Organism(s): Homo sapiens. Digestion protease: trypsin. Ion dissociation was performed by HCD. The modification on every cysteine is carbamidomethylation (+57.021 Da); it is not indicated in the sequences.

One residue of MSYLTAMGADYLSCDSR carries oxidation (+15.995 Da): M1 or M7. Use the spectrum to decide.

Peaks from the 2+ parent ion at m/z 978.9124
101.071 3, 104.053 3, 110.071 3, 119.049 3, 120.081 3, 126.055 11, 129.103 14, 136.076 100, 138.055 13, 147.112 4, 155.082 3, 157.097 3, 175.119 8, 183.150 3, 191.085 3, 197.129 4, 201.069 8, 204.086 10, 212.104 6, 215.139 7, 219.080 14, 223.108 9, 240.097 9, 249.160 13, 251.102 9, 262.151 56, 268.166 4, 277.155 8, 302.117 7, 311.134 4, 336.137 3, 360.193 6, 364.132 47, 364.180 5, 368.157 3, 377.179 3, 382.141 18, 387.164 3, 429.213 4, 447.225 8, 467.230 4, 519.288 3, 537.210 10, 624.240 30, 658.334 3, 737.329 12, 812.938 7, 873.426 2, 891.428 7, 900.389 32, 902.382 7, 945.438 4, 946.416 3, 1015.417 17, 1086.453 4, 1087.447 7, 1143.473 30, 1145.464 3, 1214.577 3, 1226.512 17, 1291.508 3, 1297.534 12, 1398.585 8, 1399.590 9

The answer is M7, corresponding to MSYLTAM(ox)GADYLSCDSR. Agreement with b2 at 219.080 and b3 at 382.141 is found for M7 but not for M1.

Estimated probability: 99%
Annotation: imm. M (104.053); imm. Y (136.076); y1 (175.119); a2 (191.085); internal LT-H2O (197.129); b2-H2O (201.069); internal LT (215.139); b2 (219.080); internal SY-CO (223.108); internal YL-CO (249.160); internal SY (251.102); y2 (262.151); internal YL (277.155); b3-H2O (364.132); y3 (377.179); b3 (382.141); y4 (537.210); y5 (624.240); y6 (737.329); y7 (900.389); y8 (1015.417); y9 (1086.453); y10 (1143.473); y11-CH4SO (1226.512)